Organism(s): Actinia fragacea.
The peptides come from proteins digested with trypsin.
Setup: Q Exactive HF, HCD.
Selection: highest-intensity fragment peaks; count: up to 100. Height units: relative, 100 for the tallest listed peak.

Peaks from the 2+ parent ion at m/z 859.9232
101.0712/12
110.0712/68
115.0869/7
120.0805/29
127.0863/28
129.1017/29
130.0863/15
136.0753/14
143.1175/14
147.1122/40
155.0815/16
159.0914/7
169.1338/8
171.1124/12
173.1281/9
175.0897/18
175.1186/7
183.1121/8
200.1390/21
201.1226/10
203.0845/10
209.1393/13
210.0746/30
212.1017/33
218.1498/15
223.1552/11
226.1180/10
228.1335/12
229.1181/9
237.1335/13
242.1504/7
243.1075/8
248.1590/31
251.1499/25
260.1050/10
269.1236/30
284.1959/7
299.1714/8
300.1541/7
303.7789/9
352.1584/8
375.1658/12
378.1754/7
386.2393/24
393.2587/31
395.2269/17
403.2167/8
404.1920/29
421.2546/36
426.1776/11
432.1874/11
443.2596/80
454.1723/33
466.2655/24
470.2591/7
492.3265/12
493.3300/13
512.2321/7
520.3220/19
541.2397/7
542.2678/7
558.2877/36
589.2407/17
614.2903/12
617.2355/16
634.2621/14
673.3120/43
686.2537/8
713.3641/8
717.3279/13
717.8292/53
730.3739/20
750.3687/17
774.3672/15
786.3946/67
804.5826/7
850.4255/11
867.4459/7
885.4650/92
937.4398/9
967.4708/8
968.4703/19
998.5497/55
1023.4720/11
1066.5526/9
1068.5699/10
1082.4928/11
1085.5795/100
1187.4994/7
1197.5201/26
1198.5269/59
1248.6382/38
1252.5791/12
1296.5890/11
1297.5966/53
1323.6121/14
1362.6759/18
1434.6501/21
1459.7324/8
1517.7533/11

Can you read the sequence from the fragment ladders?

Converting the precursor at m/z 859.9232 (2+) to neutral mass gives 1717.832 Da.

y fragments, read from the C-terminus, starting with one water and one proton (19.018):
y1 147.1122: +128.0944 = K
y2 218.1498: +71.0376 = A
y4 386.2393: +168.0895 = a gap that fits A + P (order open)
y5 443.2596: +57.0203 = G
y6 558.2877: +115.0281 = tentatively D
y7 673.3120: +115.0243 = D
y8 786.3946: +113.0826 = L/I
y9 885.4650: +99.0704 = V
y10 998.5497: +113.0847 = L/I
y11 1085.5795: +87.0298 = S
y12 1248.6382: +163.0587 = Y
y13 1362.6759: +114.0377 = N
y14 1459.7324: +97.0565 = P
From the final y ion to the whole peptide (MH+): 259.11 = a gap that fits C(+57.02) + V, or M + Q (order open)

Reading from the N-terminal end, the b series starts at a proton (1.007):
b2 203.0845: +202.0772 = a gap that fits A + M, or D + S, or T + T (order open)
b3 260.1050: +57.0205 = G
b? 634.2621: +374.1571 = an open gap

That gives (202.0772 Da)GPNYSLVLD(115.0281 Da)G(168.0895 Da)AK; these steps do not settle the rest. L = Leu or Ile.

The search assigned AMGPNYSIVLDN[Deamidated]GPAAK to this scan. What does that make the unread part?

AM accounts for the 202.0772 gap (calc. 202.078).
N[Deamidated] accounts for the 115.0281 gap (calc. 115.027).
PA accounts for the 168.0895 gap (calc. 168.090).
Whole peptide: calculated 1717.835 Da, measured 1717.832.

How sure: confident
Ions assigned:
129.1017: y(1)-H2O
130.0863: y(1)-NH3
136.0753: imm(Y)
147.1122: y(1)
175.0897: a(2)
200.1390: y(2)-H2O
201.1226: y(2)-NH3
203.0845: b(2)
218.1498: y(2)
226.1180: int GPA
260.1050: b(3)
269.1236: int GPN
375.1658: int PNY
386.2393: y(4)
432.1874: int GPNY
443.2596: y(5)
454.1723: b(5)-NH3
558.2877: y(6)
617.2355: b(6)-NH3
634.2621: b(6)
673.3120: y(7)
730.3739: y(14)++
750.3687: y(15)-NH3++
786.3946: y(8)
867.4459: y(9)-H2O
885.4650: y(9)
998.5497: y(10)
1085.5795: y(11)
1248.6382: y(12)
1362.6759: y(13)
1459.7324: y(14)